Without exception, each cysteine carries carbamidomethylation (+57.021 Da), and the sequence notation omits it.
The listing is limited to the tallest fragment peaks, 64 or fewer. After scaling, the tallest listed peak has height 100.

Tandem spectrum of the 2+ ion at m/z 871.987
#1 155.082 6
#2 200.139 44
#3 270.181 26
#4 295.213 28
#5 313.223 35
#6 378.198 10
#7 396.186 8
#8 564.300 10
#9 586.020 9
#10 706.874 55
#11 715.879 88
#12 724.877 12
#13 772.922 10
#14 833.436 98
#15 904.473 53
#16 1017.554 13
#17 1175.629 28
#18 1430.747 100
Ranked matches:
1. AKIPGTGTLAPTASVSGSK (0.90)
Calculated mass: 1741.9574 Da
Explained intensity: 90%
Cleavages seen: 8 of 18
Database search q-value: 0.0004
Order not fixed by the main ion series: A1-K2, P4-T6, G7-T8, P11-A13, S14-V15, S16-K19
Ions assigned: internal PG = 155.08 | b(2) = 200.14 | b(3)-H2O = 295.21 | b(3) = 313.22 | y(4) = 378.20 | y(6) = 564.30 | y(16)-H2O++ = 706.87 | y(16)++ = 715.88 | y(9) = 833.44 | y(10) = 904.47 | y(11) = 1017.55 | y(13) = 1175.63 | y(16) = 1430.75

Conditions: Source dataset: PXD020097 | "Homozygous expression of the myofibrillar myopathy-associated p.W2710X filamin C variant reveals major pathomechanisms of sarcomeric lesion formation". The sample was prepared from Mus musculus. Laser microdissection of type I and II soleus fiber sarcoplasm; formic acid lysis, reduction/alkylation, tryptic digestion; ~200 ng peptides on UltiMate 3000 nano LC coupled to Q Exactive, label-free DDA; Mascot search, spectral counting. Sample details: material: soleus muscle fiber sarcoplasm, laser-microdissected; extract: tryptic digest. Proteolytic enzyme: trypsin. Tandem mass spectra were obtained on Q Exactive.